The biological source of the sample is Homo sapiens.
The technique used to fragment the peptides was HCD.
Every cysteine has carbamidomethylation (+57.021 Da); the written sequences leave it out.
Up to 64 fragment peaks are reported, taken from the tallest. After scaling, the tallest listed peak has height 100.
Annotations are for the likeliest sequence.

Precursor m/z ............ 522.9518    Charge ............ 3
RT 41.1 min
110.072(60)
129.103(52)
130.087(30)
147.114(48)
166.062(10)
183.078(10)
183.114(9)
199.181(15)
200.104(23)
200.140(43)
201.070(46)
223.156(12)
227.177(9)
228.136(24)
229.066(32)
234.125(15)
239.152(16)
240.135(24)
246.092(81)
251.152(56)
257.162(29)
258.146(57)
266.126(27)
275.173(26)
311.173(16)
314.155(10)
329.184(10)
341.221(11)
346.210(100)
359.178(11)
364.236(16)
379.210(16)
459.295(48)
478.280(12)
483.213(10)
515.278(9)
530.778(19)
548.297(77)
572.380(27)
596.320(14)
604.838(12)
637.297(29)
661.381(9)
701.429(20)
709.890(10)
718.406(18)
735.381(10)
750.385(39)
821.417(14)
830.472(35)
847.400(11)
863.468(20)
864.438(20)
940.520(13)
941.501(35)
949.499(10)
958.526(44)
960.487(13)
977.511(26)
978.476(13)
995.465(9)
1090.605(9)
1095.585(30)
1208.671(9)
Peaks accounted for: y1 = 147.114, y2 = 275.173, y3 = 346.210, y4 = 459.295, y5 = 572.380, y6 = 701.429, y7 = 830.472, y8 = 958.526, y9 = 1095.585, y9++ = 548.297, y10 = 1208.671, y10++ = 604.838, y11++ = 661.381, y12++ = 718.406, b2 = 246.092, b3 = 359.178, b8 = 995.465, y1-H2O = 129.103, y1-NH3 = 130.087, y2-H2O = 257.162, y2-NH3 = 258.146, y3-NH3 = 329.184, y8-H2O = 940.520, y8-NH3 = 941.501, y10-NH3++ = 596.320, y12-NH3++ = 709.890, b2-NH3 = 229.066, IL-CO internal = 199.181, AQ internal = 200.104, NI-CO internal = 200.140, LH-CO internal = 223.156, IL internal = 227.177, NI internal = 228.136, LH internal = 251.152, HQ internal = 266.126, NIL internal = 341.221, ILH internal = 364.236, LHQ internal = 379.210, NILH internal = 478.280, Imm-H = 110.072
Rank 1: MNILHQEELIAQK, 99%
Mods: none
Precursor error: +6.4 ppm
From protein: SURP and G-patch domain-containing protein 1 (SUGP1, Q8IWZ8)
Residues the ladder does not order: none